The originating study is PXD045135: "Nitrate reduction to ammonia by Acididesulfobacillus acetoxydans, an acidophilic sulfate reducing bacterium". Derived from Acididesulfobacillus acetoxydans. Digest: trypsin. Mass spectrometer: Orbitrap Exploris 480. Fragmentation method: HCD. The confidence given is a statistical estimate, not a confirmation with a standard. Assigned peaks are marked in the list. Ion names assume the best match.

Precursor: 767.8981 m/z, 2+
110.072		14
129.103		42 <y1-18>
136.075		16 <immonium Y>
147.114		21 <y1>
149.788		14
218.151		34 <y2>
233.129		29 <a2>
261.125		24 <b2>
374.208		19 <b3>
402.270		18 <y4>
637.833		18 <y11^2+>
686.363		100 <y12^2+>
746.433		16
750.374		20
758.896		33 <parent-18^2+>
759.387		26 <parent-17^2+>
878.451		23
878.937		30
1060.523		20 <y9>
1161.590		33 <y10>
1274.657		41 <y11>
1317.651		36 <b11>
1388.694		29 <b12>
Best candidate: YPLTEEERDAIAK (high, 99%)
PTMs: none; Formula: C67H107N17O24; Mass error: +9.2 ppm; Explained intensity: 82%; Backbone bonds with an ion: 7 of 12; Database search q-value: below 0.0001; Protein's organism: Acididesulfobacillus acetoxydans; Neutral mass: 1533.782 Da; Order not shown by the fragments: E5-D9, A10-I11